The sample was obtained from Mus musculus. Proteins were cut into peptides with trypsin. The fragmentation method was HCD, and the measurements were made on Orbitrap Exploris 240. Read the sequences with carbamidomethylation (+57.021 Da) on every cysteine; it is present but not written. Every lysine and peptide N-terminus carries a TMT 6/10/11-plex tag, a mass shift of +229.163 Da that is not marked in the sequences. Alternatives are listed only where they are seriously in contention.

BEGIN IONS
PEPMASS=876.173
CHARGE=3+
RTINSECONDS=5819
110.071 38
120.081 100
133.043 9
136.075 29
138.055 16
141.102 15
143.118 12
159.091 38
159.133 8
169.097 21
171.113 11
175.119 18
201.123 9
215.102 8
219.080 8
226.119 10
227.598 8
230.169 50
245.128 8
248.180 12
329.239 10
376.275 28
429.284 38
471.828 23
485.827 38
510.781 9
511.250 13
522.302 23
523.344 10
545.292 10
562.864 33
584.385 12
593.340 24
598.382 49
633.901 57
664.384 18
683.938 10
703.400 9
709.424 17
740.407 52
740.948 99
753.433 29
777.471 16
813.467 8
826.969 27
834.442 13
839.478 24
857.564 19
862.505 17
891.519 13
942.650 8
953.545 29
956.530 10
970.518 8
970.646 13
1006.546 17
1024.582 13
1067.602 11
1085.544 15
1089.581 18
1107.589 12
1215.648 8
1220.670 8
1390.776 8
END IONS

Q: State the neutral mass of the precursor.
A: (m/z − 1.00728) × 3 = 2625.497 Da.

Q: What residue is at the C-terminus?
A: K = lysine.

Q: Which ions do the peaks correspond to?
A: 376.275 is y1 +K | 523.344 is y2 +F | 709.424 is y3 +W | 953.545 is y5 +PF | 1024.582 is y6 +A | 664.384 is b4 | 777.471 is b5 +L | 891.519 is b6 +N | 1107.589 is b8 +ES | 1220.670 is b9 +L | 1390.776 is b11 +LG | 1089.581 is b8-H2O | 120.081 is F immonium | 136.075 is Y immonium | 159.091 is W immonium | 230.169 is tag ion

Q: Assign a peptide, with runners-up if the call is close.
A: YTIGLNESLLGIVAPFWFK
Conf.: 99%

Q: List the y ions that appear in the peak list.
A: y1, y2, y3, y5 and y6.